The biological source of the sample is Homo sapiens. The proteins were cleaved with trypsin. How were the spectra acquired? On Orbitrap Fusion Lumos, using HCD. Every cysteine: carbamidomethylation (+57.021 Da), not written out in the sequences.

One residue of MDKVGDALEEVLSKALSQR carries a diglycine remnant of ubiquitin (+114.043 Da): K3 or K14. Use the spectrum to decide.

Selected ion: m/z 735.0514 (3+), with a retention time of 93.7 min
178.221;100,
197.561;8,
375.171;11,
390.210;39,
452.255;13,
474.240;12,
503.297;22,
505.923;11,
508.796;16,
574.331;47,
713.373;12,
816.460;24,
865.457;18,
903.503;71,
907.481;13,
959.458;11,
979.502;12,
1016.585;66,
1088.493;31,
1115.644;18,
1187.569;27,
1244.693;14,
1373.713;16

The site is K14, that is, MDKVGDALEEVLSK[+114.0429]ALSQR. y7+ at 903.503, y8+ at 1016.585 and b10+ at 1088.493 can be matched with the modification on K14, but not with it on K3.

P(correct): 99%
Matched peaks: 375.171 b3+; 390.210 y3+; 452.255 y7++; 474.240 b4+; 503.297 y4+; 508.796 y8++; 574.331 y5+; 816.460 y6+; 865.457 y15++; 903.503 y7+; 907.481 b16++; 959.458 b9+; 1016.585 y8+; 1088.493 b10+; 1115.644 y9+; 1187.569 b11+; 1244.693 y10+